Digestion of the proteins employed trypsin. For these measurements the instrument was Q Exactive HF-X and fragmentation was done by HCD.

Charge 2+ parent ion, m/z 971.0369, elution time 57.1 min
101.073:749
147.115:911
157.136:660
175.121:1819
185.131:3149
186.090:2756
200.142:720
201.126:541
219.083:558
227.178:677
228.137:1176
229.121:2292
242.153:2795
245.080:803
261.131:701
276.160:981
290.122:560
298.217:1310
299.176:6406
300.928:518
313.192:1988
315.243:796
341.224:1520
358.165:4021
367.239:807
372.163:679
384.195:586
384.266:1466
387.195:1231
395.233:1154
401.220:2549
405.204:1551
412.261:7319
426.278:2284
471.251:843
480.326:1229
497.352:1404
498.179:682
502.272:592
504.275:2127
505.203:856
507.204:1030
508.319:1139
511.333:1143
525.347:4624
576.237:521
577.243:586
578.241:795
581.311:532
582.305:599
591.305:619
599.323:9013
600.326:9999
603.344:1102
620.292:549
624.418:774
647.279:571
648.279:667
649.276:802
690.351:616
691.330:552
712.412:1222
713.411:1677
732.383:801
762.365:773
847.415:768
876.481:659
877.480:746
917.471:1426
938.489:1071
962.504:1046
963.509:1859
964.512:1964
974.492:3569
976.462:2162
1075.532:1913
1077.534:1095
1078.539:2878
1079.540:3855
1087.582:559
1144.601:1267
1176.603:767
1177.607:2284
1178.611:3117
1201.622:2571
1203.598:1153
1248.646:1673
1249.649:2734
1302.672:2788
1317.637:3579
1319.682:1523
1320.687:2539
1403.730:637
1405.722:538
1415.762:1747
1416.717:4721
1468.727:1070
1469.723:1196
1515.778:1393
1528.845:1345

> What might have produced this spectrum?
  IALQVVNQVEDEVVEEK - 0.90

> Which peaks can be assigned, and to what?
101.073: imm Q | 147.115: y1 | 157.136: a2 | 185.131: b2 | 276.160: y2 | 298.217: b3 | 313.192: internal-ALQ | 341.224: internal-LQV | 358.165: internal-VEE | 387.195: y3-H2O | 405.204: y3 | 412.261: internal-ALQV | 426.278: b4 | 497.352: a5 | 504.275: y4 | 508.319: b5-NH3 | 525.347: b5 | 603.344: y5 | 624.418: b6 | 732.383: y6 | 847.415: y7 | 976.462: y8 | 1075.532: y9 | 1203.598: y10 | 1317.637: y11 | 1416.717: y12 | 1515.778: y13

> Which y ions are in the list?
y1, y2, y3, y4, y5, y6, y7, y8, y9, y10, y11, y12 and y13.

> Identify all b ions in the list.
b2, b3, b4, b5 and b6.

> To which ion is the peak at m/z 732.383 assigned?
m/z 732.383 is due to y6, that is, the last 6 residues (EVVEEK), charge 1+.